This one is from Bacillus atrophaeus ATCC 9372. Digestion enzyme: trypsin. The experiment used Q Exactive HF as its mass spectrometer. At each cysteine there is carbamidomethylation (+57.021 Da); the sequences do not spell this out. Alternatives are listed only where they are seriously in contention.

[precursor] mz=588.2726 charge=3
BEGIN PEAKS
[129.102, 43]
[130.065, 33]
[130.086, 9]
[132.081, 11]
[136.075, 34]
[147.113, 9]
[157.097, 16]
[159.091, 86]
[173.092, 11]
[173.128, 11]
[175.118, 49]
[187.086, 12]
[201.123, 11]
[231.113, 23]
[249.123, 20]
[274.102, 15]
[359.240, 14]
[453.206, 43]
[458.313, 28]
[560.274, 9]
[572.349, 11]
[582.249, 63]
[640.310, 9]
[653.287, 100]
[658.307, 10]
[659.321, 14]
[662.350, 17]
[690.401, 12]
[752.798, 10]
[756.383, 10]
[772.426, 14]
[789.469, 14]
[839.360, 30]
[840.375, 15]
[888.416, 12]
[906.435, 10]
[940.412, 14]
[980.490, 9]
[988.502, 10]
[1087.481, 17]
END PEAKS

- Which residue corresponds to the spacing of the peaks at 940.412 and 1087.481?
  The peaks are 147.069 apart, matching phenylalanine (F) with residue mass 147.068.

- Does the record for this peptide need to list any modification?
  Modifications to report: none.

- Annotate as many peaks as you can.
  175.118 (y1) | 453.206 (y3) | 582.249 (y4) | 653.287 (y5) | 839.360 (y6) | 940.412 (y7) | 1087.481 (y8) | 906.435 (b8-H2O) | 249.123 (a2) | 136.075 (imm Y) | 159.091 (imm W)

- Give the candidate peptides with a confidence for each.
  - EFGDKVFTWAEYDR: 99%

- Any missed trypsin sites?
  Total missed: 1 (after K5).